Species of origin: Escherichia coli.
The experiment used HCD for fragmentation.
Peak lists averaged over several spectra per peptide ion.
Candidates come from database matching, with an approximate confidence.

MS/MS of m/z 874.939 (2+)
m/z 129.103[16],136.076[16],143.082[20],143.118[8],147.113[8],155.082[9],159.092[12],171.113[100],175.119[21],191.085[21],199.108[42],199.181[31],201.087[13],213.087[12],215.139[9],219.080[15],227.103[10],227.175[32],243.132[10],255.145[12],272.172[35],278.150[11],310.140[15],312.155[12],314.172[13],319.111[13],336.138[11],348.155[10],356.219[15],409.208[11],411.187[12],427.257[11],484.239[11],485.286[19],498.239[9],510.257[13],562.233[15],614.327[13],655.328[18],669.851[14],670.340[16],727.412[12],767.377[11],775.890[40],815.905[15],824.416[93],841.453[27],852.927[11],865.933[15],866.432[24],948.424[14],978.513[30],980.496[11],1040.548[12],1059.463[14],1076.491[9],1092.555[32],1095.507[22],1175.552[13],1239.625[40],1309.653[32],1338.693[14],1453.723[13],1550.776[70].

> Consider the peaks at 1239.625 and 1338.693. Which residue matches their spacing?
A difference of 99.068 is observed; it matches valine (V), residue mass 99.068.

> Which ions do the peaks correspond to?
175.119 = y1 +R; 272.172 = y2 +P; 485.286 = y4 +NV; 614.327 = y5 +E; 727.412 = y6 +L; 841.453 = y7 +N; 978.513 = y8 +H; 1092.555 = y9 +N; 1239.625 = y10 +F; 1338.693 = y11 +V; 669.851 = y11++; 1453.723 = y12 +D; 1550.776 = y13 +P; 775.890 = y13++; 824.416 = y14++ +P; 199.108 = b2 +TP; 411.187 = b4 +PD; 510.257 = b5 +V; 255.145 = y2-NH3; 767.377 = y13-NH3++; 815.905 = y14-NH3++; 278.150 = b3-H2O; 171.113 = a2; 865.933 = precursor-H2O++; 866.432 = precursor-NH3++; 213.087 = int. PD; 215.139 = int. LE-CO; 243.132 = int. LE; 310.140 = int. PPD; 312.155 = int. PDV; 409.208 = int. PPDV; 498.239 = int. VFNH

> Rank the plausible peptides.
TPPDVFNHNLENVPR
Confidence in the match: confident, 99%